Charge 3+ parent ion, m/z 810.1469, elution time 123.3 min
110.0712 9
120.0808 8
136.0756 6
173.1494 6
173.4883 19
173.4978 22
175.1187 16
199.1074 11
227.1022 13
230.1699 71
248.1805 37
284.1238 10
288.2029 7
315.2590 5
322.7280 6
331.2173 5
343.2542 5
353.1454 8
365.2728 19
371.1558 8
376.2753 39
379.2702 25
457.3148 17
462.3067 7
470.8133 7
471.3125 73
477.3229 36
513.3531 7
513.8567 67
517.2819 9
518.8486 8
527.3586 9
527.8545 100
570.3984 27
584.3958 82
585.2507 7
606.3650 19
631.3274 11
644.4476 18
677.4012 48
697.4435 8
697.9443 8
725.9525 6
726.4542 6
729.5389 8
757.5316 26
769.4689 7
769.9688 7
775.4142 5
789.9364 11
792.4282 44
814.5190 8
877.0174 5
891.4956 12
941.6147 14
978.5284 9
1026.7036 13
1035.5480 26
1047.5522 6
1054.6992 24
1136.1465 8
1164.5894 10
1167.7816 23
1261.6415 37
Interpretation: (tmt)-GK(tmt)IPSLLPEGSVDAETK(tmt) - 99%
PTMs: a TMT 6/10/11-plex tag on the N-terminus, a TMT 6/10/11-plex tag on K2 and a TMT 6/10/11-plex tag on K17 | Calculated mass: 2427.4193 Da | Precursor mass error: -0.2 ppm | Bond coverage: 14 of 16 | Order not shown by the fragments: G1-K2, P4-S5
Explained peaks: 199.1074 = int PE-CO, 227.1022 = int PE, 230.1699 = intact tag, 284.1238 = int PEG, 322.7280 = b2++, 371.1558 = int PEGS, 376.2753 = y1, 379.2702 = b3++, 462.3067 = b5-H2O++, 471.3125 = b5++, 477.3229 = y2, 518.8486 = b6-H2O++, 527.8545 = b6++, 584.3958 = b7++, 585.2507 = int PEGSVD, 606.3650 = y3, 631.3274 = y10++, 644.4476 = b2, 677.4012 = y4, 697.4435 = b9++, 697.9443 = b9++ iso1, 725.9525 = b10++, 726.4542 = b10++ iso1, 729.5389 = a3, 757.5316 = b3, 769.4689 = b11++, 769.9688 = b11++ iso1, 792.4282 = y5, 891.4956 = y6, 941.6147 = b5, 978.5284 = y7, 1026.7036 = a6, 1035.5480 = y8, 1054.6992 = b6, 1164.5894 = y9, 1167.7816 = b7, 1261.6415 = y10

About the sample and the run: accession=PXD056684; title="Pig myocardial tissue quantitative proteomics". Taxon: Sus scrofa domesticus. The protease here was trypsin. Fragment spectra were generated by HCD and measured on Orbitrap Fusion.